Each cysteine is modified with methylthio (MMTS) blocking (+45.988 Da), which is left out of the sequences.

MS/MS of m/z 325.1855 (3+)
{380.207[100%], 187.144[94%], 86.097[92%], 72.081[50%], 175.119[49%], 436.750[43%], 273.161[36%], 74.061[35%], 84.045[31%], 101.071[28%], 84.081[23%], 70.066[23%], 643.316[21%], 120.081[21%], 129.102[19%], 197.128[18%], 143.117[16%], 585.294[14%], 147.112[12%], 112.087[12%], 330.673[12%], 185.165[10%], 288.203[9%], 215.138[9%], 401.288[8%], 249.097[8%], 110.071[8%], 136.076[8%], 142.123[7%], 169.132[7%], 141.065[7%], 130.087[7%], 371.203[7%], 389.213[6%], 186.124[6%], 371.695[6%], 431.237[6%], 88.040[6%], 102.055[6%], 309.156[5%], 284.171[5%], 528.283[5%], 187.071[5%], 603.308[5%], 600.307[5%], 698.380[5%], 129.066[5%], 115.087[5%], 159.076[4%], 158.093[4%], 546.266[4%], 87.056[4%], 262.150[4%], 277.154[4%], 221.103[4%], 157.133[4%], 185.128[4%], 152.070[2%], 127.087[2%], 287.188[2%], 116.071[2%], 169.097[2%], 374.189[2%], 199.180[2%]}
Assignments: 175.119 -> y1 +R | 389.213 -> y3 +VD | 273.161 -> y4++ +R | 330.673 -> y5++ +D | 380.207 -> y6++ +V | 436.750 -> y7++ +L | 215.138 -> b2 +TL | 158.093 -> y1-NH3 | 371.203 -> y3-H2O | 528.283 -> y4-NH3 | 643.316 -> y5-NH3 | 371.695 -> y6-NH3++ | 197.128 -> b2-H2O | 74.061 -> a1 | 187.144 -> a2 | 72.081 -> Imm-V | 86.097 -> Imm-L/I | 88.040 -> Imm-D | 112.087 -> Imm-R-NH3
Interpretation: TLVDRVDR [99%]
Modified residues: none | Chemical formula: C40H72N14O14 | Explained intensity: 62% | Backbone bonds with an ion: 6 of 7 | Protein's organism: Saccharomyces cerevisiae

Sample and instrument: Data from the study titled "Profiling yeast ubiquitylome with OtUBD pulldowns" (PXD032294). The sample derives from Saccharomyces cerevisiae. The digestion used trypsin. Measurements were performed with Q Exactive as the instrument.